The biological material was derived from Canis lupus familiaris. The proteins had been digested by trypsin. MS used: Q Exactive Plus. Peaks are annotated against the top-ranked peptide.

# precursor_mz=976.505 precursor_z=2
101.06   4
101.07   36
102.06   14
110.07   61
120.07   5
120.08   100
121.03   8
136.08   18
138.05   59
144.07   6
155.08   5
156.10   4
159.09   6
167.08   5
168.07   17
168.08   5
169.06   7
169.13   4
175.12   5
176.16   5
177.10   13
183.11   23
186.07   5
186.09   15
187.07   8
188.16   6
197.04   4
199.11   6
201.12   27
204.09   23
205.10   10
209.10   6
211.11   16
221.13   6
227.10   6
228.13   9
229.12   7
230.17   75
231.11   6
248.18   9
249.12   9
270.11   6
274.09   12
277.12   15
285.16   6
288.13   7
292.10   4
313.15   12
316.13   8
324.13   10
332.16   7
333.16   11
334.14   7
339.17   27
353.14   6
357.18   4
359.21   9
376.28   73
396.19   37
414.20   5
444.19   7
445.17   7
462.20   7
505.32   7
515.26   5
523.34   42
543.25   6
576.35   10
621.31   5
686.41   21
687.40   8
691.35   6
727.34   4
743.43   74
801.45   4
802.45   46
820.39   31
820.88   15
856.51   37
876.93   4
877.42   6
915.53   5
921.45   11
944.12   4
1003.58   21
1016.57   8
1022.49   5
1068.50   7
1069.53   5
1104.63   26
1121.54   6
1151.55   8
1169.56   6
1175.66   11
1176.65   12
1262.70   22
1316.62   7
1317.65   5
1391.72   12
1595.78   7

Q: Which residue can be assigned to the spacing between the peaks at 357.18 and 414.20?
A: Subtraction gives 57.02, which matches the residue mass of glycine (G) (57.02).

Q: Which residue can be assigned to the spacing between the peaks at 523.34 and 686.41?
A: They sit 163.07 apart, and that matches tyrosine (Y) (residue mass 163.06).

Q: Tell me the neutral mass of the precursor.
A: Taking the proton mass 1.00728 off the m/z and then multiplying by 2 gives 1950.995 Da.

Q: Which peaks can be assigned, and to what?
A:
376.28 y1 +K(tmt)
523.34 y2 +F
686.41 y3 +Y
743.43 y4 +G
856.51 y5 +L
1003.58 y6 +F
1104.63 y7 +T
1175.66 y8 +A
1262.70 y9 +S
229.12 b2 +EV
357.18 b3 +Q
414.20 b4 +G
211.11 b2-H2O
339.17 b3-H2O
396.19 b4-H2O
543.25 b5-H2O
102.06 a1
201.12 a2
177.10 int. GF-CO
186.09 int. QG
205.10 int. GF
221.13 int. TF-CO
228.13 int. VQ
231.11 int. TF-H2O
249.12 int. TF
277.12 int. FE
285.16 int. VQG
316.13 int. GFE-H2O
333.16 int. QGF
334.14 int. GFE
462.20 int. QGFE
101.07 Q immonium
120.08 F immonium
136.08 Y immonium
230.17 intact tag

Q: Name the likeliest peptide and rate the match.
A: EVQGFESATFLGYFK(tmt)
Est. probability: 0.99
Competing matches: none close

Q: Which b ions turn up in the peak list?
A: b2, b3 and b4.

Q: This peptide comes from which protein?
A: Gelsolin (GSN, Q3SX14, Bos taurus), residues 97 to 111 (other genes whose proteins hold it: 1).

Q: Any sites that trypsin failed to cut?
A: Missed sites: 0.

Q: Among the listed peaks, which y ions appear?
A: y1, y2, y3, y4, y5, y6, y7, y8 and y9.